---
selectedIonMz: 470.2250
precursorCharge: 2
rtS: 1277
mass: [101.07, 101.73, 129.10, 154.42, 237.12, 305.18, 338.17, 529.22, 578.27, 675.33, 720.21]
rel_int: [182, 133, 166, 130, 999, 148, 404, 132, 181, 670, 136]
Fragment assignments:
y3: 305.18
y6: 578.27
y7: 675.33
y7²⁺: 338.17
y1-H2O: 129.10
a2: 237.12
internal-PTGDAS: 529.22
Shortlist:
  TYPTGDASK (prob. 90%)
Modified residues: none
Chemical formula: C40H62N10O16
Monoisotopic mass: 938.4345 Da
Mass error: +1.0 ppm
Residues whose order the peaks leave open: T1-Y2, T4-D6, A7-K9

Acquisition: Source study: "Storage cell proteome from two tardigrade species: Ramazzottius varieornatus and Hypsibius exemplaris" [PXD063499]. Species in the dataset: Ramazzottius varieornatus and Hypsibius exemplaris. Conditions of this sample: material: storage cells; treatment: starved 48 h. Enzymatic digestion was performed using trypsin. Run on Orbitrap Exploris 480, fragmented with HCD.